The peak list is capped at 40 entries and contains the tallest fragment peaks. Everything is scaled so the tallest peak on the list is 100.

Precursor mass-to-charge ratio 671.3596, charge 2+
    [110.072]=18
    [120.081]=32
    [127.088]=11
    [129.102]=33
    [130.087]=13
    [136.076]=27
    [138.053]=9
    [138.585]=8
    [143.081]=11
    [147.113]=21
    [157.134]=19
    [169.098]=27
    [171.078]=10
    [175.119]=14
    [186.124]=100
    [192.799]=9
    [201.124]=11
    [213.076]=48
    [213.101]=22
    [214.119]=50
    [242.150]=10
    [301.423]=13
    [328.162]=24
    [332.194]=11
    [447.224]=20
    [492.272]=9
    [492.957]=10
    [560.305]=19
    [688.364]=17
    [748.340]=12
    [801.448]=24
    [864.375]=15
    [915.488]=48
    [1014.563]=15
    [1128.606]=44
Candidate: NVNVNLQIDNAK (0.99)
Modifications: none
Theoretical neutral mass: 1340.7048 Da
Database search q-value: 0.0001
Precursor neutral mass: 1340.705 Da
Fragment annotation: 147.113 y1, 332.194 y3, 447.224 y4, 560.305 y5, 688.364 y6, 801.448 y7, 915.488 y8, 1014.563 y9, 1128.606 y10, 214.119 b2, 328.162 b3, 129.102 y1-H2O, 130.087 y1-NH3, 201.124 y2-NH3, 186.124 a2, 242.150 internal LQ

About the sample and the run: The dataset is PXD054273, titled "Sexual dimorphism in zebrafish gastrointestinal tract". Biological source: Danio rerio. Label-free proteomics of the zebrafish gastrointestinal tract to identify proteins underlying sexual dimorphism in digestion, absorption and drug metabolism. The sample: material: gastrointestinal tract. The digesting enzyme was trypsin. Precursors were fragmented using HCD; instrument: Q Exactive HF.